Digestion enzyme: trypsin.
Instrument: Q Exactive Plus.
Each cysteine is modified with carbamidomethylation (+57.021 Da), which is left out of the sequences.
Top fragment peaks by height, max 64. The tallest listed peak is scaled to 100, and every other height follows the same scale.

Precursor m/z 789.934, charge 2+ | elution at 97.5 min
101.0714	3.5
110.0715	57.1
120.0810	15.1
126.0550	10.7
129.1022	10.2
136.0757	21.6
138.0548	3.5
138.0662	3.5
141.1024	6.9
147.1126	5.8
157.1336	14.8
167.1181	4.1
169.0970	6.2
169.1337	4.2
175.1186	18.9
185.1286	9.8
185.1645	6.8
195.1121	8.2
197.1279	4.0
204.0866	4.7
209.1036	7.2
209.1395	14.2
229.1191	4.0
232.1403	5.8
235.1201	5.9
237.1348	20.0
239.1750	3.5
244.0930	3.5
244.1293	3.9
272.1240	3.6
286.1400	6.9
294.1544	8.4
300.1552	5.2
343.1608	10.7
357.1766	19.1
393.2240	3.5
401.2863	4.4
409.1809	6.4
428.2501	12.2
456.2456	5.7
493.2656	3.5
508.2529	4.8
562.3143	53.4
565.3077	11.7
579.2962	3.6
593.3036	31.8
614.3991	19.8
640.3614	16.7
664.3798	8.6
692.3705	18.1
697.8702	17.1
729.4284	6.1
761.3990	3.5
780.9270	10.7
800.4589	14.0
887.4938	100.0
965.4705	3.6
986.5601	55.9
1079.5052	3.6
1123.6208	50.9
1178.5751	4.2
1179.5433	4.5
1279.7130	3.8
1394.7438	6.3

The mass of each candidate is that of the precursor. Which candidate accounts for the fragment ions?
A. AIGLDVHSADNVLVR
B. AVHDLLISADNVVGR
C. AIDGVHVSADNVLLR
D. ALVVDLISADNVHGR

Candidate C. Count of matched b and y ions: 4 for A, 2 for B, 22 for C and 5 for D.

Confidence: 0.99
What each peak is:
110.0715 → immonium H
157.1336 → a2
167.1181 → b2-H2O
175.1186 → y1
185.1286 → b2
209.1395 → VH-CO internal
229.1191 → ID internal
237.1348 → VH internal
272.1240 → DGV internal
286.1400 → IDG internal
294.1544 → GVH internal
300.1552 → b3
357.1766 → b4
393.2240 → GVHV internal
401.2863 → y3
409.1809 → DGVH internal
428.2501 → a5
456.2456 → b5
562.3143 → y10++
565.3077 → a6
593.3036 → b6
614.3991 → y5
640.3614 → y12++
664.3798 → a7
692.3705 → b7
697.8702 → y13++
729.4284 → y6
761.3990 → b8-H2O
780.9270 → p-H2O++
800.4589 → y7
887.4938 → y8
965.4705 → b10
986.5601 → y9
1079.5052 → b11
1123.6208 → y10
1178.5751 → b12
1279.7130 → y12
1394.7438 → y13